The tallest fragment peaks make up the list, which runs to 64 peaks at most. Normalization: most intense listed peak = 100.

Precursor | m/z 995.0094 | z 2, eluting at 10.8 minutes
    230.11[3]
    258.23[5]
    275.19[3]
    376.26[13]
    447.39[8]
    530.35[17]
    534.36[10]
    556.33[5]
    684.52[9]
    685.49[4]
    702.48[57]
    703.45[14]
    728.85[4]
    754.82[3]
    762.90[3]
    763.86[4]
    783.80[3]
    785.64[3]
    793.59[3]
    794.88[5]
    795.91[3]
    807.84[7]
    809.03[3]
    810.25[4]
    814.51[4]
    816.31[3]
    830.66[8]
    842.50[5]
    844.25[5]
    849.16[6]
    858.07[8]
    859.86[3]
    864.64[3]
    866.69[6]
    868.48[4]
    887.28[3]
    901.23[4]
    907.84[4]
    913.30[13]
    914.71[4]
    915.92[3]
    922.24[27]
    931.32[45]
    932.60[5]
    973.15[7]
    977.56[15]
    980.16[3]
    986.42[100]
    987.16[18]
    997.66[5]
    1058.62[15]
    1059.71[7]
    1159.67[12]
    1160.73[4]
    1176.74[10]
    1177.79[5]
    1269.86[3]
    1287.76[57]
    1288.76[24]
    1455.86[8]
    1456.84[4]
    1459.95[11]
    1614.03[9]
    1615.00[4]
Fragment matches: y2 +QK at 275.19, y3 +T at 376.26, y4 +A at 447.39, y5 +S at 534.36, y7 +PA at 702.48, y8 +K at 830.66, y14 at 1459.95, b5 at 530.35, b8 +PSQ at 842.50, b10 +SE at 1058.62, b11 +T at 1159.67, b12 +K at 1287.76, b14 +PA at 1455.86, b16 +SA at 1614.03, b17(2+) +T at 858.07, b18(2+) +Q at 922.24, y2-NH3 at 258.23, y7-H2O at 684.52, y9-NH3 at 914.71, b12-H2O at 1269.86, b18-H2O(2+) at 913.30, a8 at 814.51, precursor-H2O(2+) at 986.42, y7 13C at 703.45, b10 13C at 1059.71, b11 13C at 1160.73, b12 13C at 1288.76, b14 13C at 1456.84, b16 13C at 1615.00
Potential peptides:
#1 ASSQRPSQSETKPASATQK, probability 0.90
Modifications: none
Mass error: +6.0 ppm
Share of listed intensity explained: 68%
Backbone bonds with an ion: 10 of 18
Protein match: DnaJ domain-containing protein (TGME49_267430, S8EVU5)
Species: Toxoplasma gondii
Order not shown by the fragments: A1-R5, P6-Q8, S9-E10, P13-A14

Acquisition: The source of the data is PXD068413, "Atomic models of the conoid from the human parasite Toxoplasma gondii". The sample originates from Toxoplasma gondii. The digesting enzyme was trypsin. The experiment used Orbitrap Eclipse as its mass spectrometer. MS2 resolution: low (0.5 m/z tolerance).